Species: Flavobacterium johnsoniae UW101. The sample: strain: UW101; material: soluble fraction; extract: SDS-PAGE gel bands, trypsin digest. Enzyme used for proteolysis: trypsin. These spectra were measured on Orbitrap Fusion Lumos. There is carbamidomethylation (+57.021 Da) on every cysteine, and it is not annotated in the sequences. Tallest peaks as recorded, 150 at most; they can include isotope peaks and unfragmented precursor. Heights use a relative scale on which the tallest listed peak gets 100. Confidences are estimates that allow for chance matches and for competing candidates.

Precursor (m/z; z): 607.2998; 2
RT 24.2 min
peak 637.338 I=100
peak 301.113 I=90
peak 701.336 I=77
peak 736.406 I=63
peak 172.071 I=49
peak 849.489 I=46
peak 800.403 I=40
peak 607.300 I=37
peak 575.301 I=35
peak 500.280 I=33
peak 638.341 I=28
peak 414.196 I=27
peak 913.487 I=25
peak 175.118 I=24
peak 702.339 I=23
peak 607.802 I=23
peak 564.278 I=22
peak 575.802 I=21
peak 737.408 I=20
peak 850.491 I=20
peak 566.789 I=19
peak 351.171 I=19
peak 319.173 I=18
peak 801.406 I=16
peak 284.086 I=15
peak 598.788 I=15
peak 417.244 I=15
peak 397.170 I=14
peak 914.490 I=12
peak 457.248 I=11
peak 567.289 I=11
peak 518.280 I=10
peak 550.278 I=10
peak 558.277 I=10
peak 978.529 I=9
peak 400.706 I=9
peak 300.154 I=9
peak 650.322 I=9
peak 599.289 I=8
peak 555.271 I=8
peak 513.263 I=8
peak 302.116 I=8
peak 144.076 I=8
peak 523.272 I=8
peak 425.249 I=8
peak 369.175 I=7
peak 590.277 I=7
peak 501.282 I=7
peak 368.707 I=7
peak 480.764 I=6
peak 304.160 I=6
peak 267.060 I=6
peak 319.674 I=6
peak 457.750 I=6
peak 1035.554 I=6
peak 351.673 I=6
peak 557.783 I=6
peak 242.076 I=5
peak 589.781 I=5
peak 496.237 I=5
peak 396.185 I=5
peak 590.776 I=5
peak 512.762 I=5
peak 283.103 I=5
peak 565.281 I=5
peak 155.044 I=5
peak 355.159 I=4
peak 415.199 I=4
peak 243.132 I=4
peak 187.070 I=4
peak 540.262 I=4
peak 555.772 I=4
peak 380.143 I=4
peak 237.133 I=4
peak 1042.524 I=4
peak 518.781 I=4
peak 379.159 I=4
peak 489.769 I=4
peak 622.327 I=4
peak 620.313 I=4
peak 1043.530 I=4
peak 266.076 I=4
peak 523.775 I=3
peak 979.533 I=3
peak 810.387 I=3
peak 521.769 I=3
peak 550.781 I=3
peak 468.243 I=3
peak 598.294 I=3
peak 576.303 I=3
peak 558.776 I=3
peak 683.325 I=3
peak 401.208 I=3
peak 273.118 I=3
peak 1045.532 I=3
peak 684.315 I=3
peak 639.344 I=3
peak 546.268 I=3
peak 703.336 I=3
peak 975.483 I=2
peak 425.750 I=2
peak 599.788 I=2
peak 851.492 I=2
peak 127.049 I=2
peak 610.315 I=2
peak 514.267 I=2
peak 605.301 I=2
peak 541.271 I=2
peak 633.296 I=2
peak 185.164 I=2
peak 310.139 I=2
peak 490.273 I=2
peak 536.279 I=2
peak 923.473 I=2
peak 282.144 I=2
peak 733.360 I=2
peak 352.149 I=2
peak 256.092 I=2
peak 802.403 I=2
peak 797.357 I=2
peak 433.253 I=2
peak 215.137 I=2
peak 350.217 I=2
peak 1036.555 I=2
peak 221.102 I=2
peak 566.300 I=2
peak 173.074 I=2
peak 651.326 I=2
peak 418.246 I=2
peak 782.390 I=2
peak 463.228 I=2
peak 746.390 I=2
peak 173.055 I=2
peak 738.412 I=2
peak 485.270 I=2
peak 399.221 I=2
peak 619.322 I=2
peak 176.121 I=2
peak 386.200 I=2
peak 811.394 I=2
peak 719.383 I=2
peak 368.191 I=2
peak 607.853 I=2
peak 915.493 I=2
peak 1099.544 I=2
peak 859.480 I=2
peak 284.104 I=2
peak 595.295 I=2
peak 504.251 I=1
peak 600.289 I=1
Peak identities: 175.118 (y1 +R) | 304.160 (y2 +E) | 417.244 (y3 +L) | 564.278 (y4 +M(ox)) | 701.336 (y5 +H) | 351.171 (y5^2) | 800.403 (y6 +V) | 400.706 (y6^2) | 913.487 (y7 +L) | 457.248 (y7^2) | 1042.524 (y8 +E) | 521.769 (y8^2) | 1099.544 (y9 +G) | 550.278 (y9^2) | 172.071 (b2 +NG) | 301.113 (b3 +E) | 414.196 (b4 +L) | 513.263 (b5 +V) | 650.322 (b6 +H) | 797.357 (b7 +M(ox)) | 500.280 (y4-CH4SO) | 546.268 (y4-H2O) | 637.338 (y5-CH4SO) | 683.325 (y5-H2O) | 684.315 (y5-NH3) | 319.173 (y5-CH4SO^2) | 736.406 (y6-CH4SO) | 782.390 (y6-H2O) | 368.707 (y6-CH4SO^2) | 849.489 (y7-CH4SO) | 425.249 (y7-CH4SO^2) | 978.529 (y8-CH4SO) | 489.769 (y8-CH4SO^2) | 512.762 (y8-H2O^2) | 1035.554 (y9-CH4SO) | 518.280 (y9-CH4SO^2) | 155.044 (b2-NH3) | 283.103 (b3-H2O) | 284.086 (b3-NH3) | 396.185 (b4-H2O) | 397.170 (b4-NH3) | 496.237 (b5-NH3) | 633.296 (b6-NH3) | 733.360 (b7-CH4SO) | 975.483 (b9-CH4SO) | 144.076 (a2) | 273.118 (a3) | 386.200 (a4) | 485.270 (a5) | 622.327 (a6) | 575.301 (p-CH4SO^2) | 598.294 (p-H2O^2) | 598.788 (p-NH3^2) | 607.300 (p^2) | 187.070 (int. GE) | 215.137 (int. EL-CO) | 237.133 (int. VH) | 243.132 (int. EL) | 282.144 (int. GEL-H2O) | 300.154 (int. GEL) | 350.217 (int. LVH) | 399.221 (int. GELV) | 173.074 (b2+i) | 176.121 (y1+i) | 284.104 (b3-H2O+i) | 302.116 (b3+i) | 319.674 (y5-CH4SO^2+i) | 351.673 (y5^2+i) | 401.208 (y6^2+i) | 415.199 (b4+i) | 418.246 (y3+i) | 425.750 (y7-CH4SO^2+i) | 457.750 (y7^2+i) | 490.273 (y8-CH4SO^2+i) | 501.282 (y4-CH4SO+i) | 514.267 (b5+i) | 518.781 (y9-CH4SO^2+i) | 550.781 (y9^2+i) | 565.281 (y4+i) | 575.802 (p-CH4SO^2+i) | 576.303 (p-CH4SO^2+2i) | 599.289 (p-NH3^2+i) | 599.788 (p-NH3^2+2i) | 600.289 (p-NH3^2+3i) | 607.802 (p^2+i) | 638.341 (y5-CH4SO+i) | 639.344 (y5-CH4SO+2i) | 651.326 (b6+i) | 702.339 (y5+i) | 703.336 (y5+2i) | 737.408 (y6-CH4SO+i) | 738.412 (y6-CH4SO+2i) | 801.406 (y6+i) | 802.403 (y6+2i) | 850.491 (y7-CH4SO+i) | 851.492 (y7-CH4SO+2i) | 914.490 (y7+i) | 915.493 (y7+2i) | 979.533 (y8-CH4SO+i) | 1036.555 (y9-CH4SO+i) | 1043.530 (y8+i)
Sequences that fit:
1. NGELVHM(ox)LER, very strong
Molecular formula: C50H84N16O17S
Theoretical neutral mass: 1212.5921 Da
Matched intensity: 86%
Bond coverage: 9 of 9
Species: Flavobacterium johnsoniae
Neutral mass: 1212.585 Da